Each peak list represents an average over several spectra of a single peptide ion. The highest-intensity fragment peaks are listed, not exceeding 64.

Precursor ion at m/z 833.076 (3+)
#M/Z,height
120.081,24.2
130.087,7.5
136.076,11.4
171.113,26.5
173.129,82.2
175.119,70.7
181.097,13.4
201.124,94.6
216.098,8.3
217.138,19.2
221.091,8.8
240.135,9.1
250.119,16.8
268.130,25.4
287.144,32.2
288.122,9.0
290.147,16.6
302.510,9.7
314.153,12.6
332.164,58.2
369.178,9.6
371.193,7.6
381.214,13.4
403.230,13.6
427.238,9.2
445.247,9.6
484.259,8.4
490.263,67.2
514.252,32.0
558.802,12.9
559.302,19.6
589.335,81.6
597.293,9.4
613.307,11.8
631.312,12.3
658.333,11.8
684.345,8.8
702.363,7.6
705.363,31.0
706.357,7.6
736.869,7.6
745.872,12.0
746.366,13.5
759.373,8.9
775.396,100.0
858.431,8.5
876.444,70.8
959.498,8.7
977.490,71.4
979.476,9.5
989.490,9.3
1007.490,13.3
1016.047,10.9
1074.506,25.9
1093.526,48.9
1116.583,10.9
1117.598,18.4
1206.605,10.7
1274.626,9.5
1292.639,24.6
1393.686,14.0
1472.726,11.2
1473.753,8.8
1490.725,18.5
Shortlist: {"SLMLGEAGFTPTSIDTTADVSLDR": "secure, 99%"}
PTMs: none | Order taken from the database: S1-L2, G5-E6, A7-G8, F9-T10, T12-D15, A18-D19
Peaks accounted for: 120.081 = immonium F, 171.113 = internal LG, 173.129 = a2, 175.119 = y1, 201.124 = b2, 288.122 = internal TAD, 290.147 = y2, 314.153 = b3-H2O, 332.164 = b3, 371.193 = internal LGEA, 403.230 = y3, 427.238 = b4-H2O, 445.247 = b4, 484.259 = b5-H2O, 490.263 = y4, 514.252 = internal PTSID, 589.335 = y5, 613.307 = b6-H2O, 631.312 = b6, 684.345 = b7-H2O, 736.869 = y14-H2O++, 745.872 = y14++, 746.366 = y14++ isotope, 759.373 = b8, 775.396 = y7, 858.431 = y8-H2O, 876.444 = y8, 977.490 = y9, 1007.490 = b10, 1074.506 = y10-H2O, 1393.686 = y13, 1472.726 = y14-H2O, 1473.753 = y14-H2O isotope, 1490.725 = y14

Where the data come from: The sample derives from Escherichia coli. The fragmentation method was HCD.